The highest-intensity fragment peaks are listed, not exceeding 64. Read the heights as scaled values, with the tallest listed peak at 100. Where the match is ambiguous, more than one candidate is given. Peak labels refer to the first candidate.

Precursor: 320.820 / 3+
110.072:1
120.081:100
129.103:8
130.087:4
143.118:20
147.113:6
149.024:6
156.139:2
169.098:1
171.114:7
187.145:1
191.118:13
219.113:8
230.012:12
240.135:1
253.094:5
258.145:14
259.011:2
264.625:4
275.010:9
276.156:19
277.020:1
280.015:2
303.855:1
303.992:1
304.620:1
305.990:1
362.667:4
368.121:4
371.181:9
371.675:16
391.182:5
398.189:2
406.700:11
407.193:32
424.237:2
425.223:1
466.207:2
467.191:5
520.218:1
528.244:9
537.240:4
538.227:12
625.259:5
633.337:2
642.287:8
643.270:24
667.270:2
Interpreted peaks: y1 = 147.113, y2 = 276.156, y3 = 391.182, y4 = 528.244, y4++ = 264.625, y5 = 643.270, y6++ = 371.675, y7++ = 407.193, b2 = 219.113, y1-H2O = 129.103, y1-NH3 = 130.087, y2-H2O = 258.145, y5-H2O = 625.259, y6-H2O++ = 362.667, y7-H2O++ = 398.189, a2 = 191.118, internal-AV-CO = 143.118, internal-AV = 171.114, internal-N(deam)H = 253.094, internal-N(deam)HD = 368.121, internal-VN(deam)HD = 467.191, Imm-H = 110.072, Imm-F = 120.081
Ranked matches: {"FAVN(deam)HDEK": "very high"}
Molecular formula: C42H61N11O15; Neutral mass: 959.438 Da

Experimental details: The material is from Homo sapiens. The digesting enzyme was trypsin. Tandem mass spectra were obtained by HCD.